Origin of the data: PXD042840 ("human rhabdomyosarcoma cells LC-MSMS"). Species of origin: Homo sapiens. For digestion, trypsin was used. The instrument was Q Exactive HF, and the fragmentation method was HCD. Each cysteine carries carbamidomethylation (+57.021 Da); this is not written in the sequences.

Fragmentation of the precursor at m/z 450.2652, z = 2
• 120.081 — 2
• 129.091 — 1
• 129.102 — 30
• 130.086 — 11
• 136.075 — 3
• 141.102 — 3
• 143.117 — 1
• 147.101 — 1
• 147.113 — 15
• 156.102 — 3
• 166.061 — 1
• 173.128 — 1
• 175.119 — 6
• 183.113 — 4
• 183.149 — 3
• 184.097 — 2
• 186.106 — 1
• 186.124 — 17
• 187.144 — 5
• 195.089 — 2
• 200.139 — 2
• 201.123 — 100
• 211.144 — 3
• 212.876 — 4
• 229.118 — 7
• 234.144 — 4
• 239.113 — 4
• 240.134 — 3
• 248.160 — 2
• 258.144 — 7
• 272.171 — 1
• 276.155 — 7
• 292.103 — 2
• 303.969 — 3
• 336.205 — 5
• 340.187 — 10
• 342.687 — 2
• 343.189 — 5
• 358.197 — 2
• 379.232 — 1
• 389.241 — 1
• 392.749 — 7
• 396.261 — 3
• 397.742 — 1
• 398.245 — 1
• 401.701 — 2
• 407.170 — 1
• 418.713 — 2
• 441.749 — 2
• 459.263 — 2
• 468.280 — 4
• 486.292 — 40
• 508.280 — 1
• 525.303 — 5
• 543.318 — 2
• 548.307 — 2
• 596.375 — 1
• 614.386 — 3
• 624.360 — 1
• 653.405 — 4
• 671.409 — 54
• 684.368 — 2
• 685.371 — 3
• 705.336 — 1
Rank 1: DIGKPIEK - firm, 99%
Molecular formula: C40H70N10O13 | Calculated mass: 898.5124 Da | Error: +3.8 ppm | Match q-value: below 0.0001 | Protein match: Endothelial differentiation-related factor 1 (EDF1, O60869) | Organism: Homo sapiens | Order not shown by the fragments: none
Assignments: 129.10 [y1-H2O] | 130.09 [y1-NH3] | 147.11 [y1] | 183.15 [internal PI-CO] | 186.12 [internal GK] | 201.12 [a2] | 211.14 [internal PI] | 229.12 [b2] | 258.14 [a3] | 276.16 [y2] | 336.21 [y6++] | 340.19 [internal PIE] | 389.24 [y3] | 392.75 [y7++] | 396.26 [internal IGKP] | 441.75 [precursor-NH3++] | 468.28 [y4-H2O] | 486.29 [y4] | 596.38 [y5-H2O] | 614.39 [y5] | 671.41 [y6]